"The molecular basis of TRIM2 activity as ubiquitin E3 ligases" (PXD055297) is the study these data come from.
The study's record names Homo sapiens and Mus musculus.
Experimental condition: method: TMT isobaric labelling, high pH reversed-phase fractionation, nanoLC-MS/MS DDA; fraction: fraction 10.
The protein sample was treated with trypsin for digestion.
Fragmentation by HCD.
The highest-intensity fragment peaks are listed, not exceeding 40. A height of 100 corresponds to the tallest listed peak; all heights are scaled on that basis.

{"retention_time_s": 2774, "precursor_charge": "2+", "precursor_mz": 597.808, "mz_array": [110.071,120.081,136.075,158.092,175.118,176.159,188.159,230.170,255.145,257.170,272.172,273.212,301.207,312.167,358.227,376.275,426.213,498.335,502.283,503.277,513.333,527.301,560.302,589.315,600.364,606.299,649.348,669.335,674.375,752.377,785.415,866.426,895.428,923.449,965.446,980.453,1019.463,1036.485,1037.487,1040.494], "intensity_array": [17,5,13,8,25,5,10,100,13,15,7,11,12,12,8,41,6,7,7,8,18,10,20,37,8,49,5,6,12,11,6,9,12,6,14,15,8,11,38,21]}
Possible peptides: {"[+229.1629]-PFDYNGPR": "99%"}
Calculated monoisotopic mass: 1193.6032 Da
Matched intensity: 47%
Backbone bonds with an ion: 5 of 7
Residues the ladder does not order: P1-D3
Fragment annotation:
120.08  imm. F
136.08  imm. Y
158.09  y1-NH3+
175.12  y1+
230.17  tag ion
255.15  y2-NH3+
272.17  y2+
312.17  y3-NH3+
426.21  y4-NH3+
589.32  b3+
606.30  y5+
752.38  b4+
866.43  b5+
923.45  b6+